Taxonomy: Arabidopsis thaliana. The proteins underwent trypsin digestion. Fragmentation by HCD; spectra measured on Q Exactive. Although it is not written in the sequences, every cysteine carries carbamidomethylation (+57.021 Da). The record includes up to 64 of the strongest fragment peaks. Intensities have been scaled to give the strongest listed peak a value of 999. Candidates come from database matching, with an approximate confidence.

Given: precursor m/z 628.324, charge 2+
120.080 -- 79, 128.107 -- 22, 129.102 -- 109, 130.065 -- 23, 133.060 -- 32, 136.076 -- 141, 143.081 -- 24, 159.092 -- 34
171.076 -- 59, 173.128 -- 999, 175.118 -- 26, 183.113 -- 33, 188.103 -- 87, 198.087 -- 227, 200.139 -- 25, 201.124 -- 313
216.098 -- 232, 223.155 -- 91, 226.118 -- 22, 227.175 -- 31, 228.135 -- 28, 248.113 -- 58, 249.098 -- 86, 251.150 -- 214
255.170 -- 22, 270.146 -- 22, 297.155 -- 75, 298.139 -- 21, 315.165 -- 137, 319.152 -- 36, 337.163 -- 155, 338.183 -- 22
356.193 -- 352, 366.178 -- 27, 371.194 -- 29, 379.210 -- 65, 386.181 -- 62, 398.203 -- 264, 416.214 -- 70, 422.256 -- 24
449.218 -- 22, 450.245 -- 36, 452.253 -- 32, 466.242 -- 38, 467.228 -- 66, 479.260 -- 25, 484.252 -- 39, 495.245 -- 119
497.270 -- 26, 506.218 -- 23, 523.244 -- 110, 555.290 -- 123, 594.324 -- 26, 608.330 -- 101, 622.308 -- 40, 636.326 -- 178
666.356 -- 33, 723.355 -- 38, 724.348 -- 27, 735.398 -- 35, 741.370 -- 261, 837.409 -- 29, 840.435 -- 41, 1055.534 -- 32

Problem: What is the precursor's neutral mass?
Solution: The calculation (m/z − 1.00728) × 2 returns 1254.633 Da.

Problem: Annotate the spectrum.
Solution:
mz,ion
356.19,y3
484.25,y4
555.29,y5
741.37,y6
371.19,y6^2
840.44,y7
1055.53,y9
201.12,b2
315.17,b3
416.21,b4
338.18,y3-H2O
466.24,y4-H2O
467.23,y4-NH3
723.36,y6-H2O
724.35,y6-NH3
183.11,b2-H2O
297.16,b3-H2O
298.14,b3-NH3
398.20,b4-H2O
497.27,b5-H2O
173.13,a2
188.10,internal NT-CO
198.09,internal NT-H2O
200.14,internal LN-CO
216.10,internal NT
223.16,internal HL-CO
228.14,internal LN
251.15,internal HL
337.16,internal AQH
379.21,internal QHL
386.18,internal WAQ
450.25,internal AQHL
523.24,internal WAQH
159.09,Imm-W

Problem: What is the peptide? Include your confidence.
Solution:
- SLNTVWAQHLS	near certain

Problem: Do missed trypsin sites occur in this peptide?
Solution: None were missed.

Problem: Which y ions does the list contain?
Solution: y3, y4, y5, y6, y7 and y9.

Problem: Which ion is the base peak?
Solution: Peak at m/z 173.128, assigned a2: the first 2 residues (SL), charge 1+, minus CO.